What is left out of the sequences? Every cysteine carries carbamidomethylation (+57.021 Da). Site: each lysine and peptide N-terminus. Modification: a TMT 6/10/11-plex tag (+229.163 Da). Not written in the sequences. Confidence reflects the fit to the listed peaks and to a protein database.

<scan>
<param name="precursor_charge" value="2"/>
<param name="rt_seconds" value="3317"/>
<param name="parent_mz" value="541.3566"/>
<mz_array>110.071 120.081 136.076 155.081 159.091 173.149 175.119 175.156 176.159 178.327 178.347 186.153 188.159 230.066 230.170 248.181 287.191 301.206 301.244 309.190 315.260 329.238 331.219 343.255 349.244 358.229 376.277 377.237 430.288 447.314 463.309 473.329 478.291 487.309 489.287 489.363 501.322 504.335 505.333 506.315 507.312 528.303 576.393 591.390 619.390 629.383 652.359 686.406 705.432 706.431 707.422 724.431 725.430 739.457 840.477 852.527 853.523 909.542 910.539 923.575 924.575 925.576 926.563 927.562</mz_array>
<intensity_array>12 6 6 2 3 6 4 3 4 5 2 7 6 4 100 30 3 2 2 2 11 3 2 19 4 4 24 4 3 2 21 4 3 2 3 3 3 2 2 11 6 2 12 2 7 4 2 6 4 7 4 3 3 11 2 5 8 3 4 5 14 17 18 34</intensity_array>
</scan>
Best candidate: IPIPTRR (0.80)
Neutral mass: 1080.699 Da
Peak labels:
- y1, 175.119
- y2, 331.219
- y6, 739.457
- b1, 343.255
- a1, 315.260
- intact tag, 230.170

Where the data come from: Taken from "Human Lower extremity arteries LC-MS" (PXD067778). organism=Homo sapiens. Sample details: material: lower extremity artery. Enzyme: trypsin. Setup: TripleTOF 5600, HCD.